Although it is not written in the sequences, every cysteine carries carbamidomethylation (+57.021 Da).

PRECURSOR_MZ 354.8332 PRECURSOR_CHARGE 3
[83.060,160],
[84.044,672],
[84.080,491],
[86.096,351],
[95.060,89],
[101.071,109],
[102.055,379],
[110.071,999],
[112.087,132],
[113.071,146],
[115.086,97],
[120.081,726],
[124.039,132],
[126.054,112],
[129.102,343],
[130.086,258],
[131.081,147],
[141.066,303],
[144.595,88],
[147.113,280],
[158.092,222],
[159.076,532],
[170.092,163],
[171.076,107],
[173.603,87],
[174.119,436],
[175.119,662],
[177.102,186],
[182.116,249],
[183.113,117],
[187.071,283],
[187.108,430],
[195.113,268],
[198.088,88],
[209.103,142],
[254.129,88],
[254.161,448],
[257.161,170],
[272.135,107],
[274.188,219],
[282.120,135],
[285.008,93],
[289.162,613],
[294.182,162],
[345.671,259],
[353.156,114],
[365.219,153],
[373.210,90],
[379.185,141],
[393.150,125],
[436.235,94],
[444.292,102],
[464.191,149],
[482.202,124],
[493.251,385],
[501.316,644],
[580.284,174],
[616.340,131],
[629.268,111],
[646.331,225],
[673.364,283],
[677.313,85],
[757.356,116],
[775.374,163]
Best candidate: TGEEGSHAFK [99%]
Mods: none
Molecular formula: C45H67N13O17
Theoretical neutral mass: 1061.4778 Da
Bonds covered: 6 of 9
From protein: Inner membrane complex protein IMC2A (IMC2A, S8G6H2)
Location: 222-231
Order not shown by the fragments: T1-G2, G5-H7
Peak annotations:
[83.060,160] <?>,
[84.044,672] <E-H2O immonium>,
[84.080,491] <K-NH3 immonium>,
[86.096,351] <?>,
[95.060,89] <?>,
[101.071,109] <?>,
[102.055,379] <E immonium>,
[110.071,999] <H immonium>,
[112.087,132] <?>,
[113.071,146] <?>,
[115.086,97] <?>,
[120.081,726] <F immonium>,
[124.039,132] <?>,
[126.054,112] <?>,
[129.102,343] <y1-H2O>,
[130.086,258] <y1-NH3>,
[131.081,147] <a2>,
[141.066,303] <b2-H2O>,
[144.595,88] <?>,
[147.113,280] <y1>,
[158.092,222] <?>,
[159.076,532] <b2>,
[170.092,163] <?>,
[171.076,107] <?>,
[173.603,87] <?>,
[174.119,436] <?>,
[175.119,662] <?>,
[177.102,186] <?>,
[182.116,249] <?>,
[183.113,117] <y3++>,
[187.071,283] <?>,
[187.108,430] <?>,
[195.113,268] <?>,
[198.088,88] <?>,
[209.103,142] <?>,
[254.129,88] <?>,
[254.161,448] <?>,
[257.161,170] <?>,
[272.135,107] <?>,
[274.188,219] <?>,
[282.120,135] <GSH internal>,
[285.008,93] <?>,
[289.162,613] <?>,
[294.182,162] <y2>,
[345.671,259] <?>,
[353.156,114] <GSHA internal>,
[365.219,153] <y3>,
[373.210,90] <?>,
[379.185,141] <y7-H2O++>,
[393.150,125] <?>,
[436.235,94] <?>,
[444.292,102] <?>,
[464.191,149] <?>,
[482.202,124] <?>,
[493.251,385] <?>,
[501.316,644] <?>,
[580.284,174] <?>,
[616.340,131] <?>,
[629.268,111] <?>,
[646.331,225] <y6>,
[673.364,283] <?>,
[677.313,85] <?>,
[757.356,116] <y7-H2O>,
[775.374,163] <y7>

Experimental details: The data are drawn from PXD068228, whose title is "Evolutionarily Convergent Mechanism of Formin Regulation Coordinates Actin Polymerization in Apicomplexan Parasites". Sampled organism(s): Toxoplasma gondii ME49. The sample: strain: ME49; extract: in-gel tryptic digest. Proteolysis was carried out with trypsin. Which instrument? Orbitrap Eclipse.